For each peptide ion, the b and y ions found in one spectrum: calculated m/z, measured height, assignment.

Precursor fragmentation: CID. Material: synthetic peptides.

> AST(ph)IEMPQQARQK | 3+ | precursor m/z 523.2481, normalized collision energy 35
558.285 100 = y9^2
614.827 40 = y10^2
502.310 38 = y4
493.764 25 = y8^2
705.334 20 = y11^2
428.243 18 = y7^2
748.850 6 = y12^2
340.090 5 = b3
647.286 3 = b11^2
159.076 2 = b2
453.174 2 = b4
582.217 2 = b5
630.368 2 = y5
431.272 1 = y3
711.316 1 = b12^2
713.258 1 = b6

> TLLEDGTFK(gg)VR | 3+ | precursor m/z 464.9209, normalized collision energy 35
589.812 100 = y9^2
215.139 11 = b2
533.270 4 = y8^2
274.187 2 = y2
332.200 2 = y4^2
411.235 2 = y6^2
516.325 2 = y3
646.354 2 = y10^2
663.394 2 = y4
328.223 1 = b3
572.293 1 = b5
936.490 1 = y7

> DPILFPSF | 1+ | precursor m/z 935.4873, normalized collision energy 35
586.324 100 = b5
497.239 20 = y4
439.255 17 = b4
770.408 12 = b7
350.171 9 = y3
326.171 6 = b3
610.324 5 = y5
683.376 4 = b6
723.408 1 = y6

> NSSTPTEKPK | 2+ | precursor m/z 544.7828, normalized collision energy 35
699.404 100 = y6
501.303 48 = y4
887.483 45 = y8
372.261 32 = y3
800.451 27 = y7
444.245 25 = y8^2
487.215 20 = b5
202.082 18 = b2
244.166 10 = y2
350.205 8 = y6^2
845.400 8 = b8
942.453 8 = b9
390.162 5 = b4
400.729 5 = y7^2
423.204 5 = b8^2
471.730 5 = b9^2
602.351 5 = y5
717.305 5 = b7
974.515 5 = y9
289.114 2 = b3

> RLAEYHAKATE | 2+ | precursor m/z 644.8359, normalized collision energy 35
520.785 100 = b9^2
485.267 92 = b8^2
571.309 87 = b10^2
474.725 39 = y8^2
841.432 39 = b7
385.701 33 = b6^2
770.394 30 = b6
470.272 28 = b4
421.219 26 = b7^2
448.240 24 = y4
519.277 22 = y5
819.400 20 = y7
633.336 14 = b5
566.785 13 = y10^2
1040.564 8 = b9
969.526 5 = b8
270.192 3 = b2
1019.479 3 = y9
1132.563 3 = y10
249.108 1 = y2
320.145 1 = y3
510.243 1 = y9^2

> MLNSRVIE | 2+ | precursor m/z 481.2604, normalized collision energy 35
415.740 100 = y7^2
359.175 96 = b3
701.376 76 = b6
603.346 24 = y5
360.213 20 = y3
245.132 16 = b2
407.734 16 = b7^2
814.460 8 = b7
830.473 4 = y7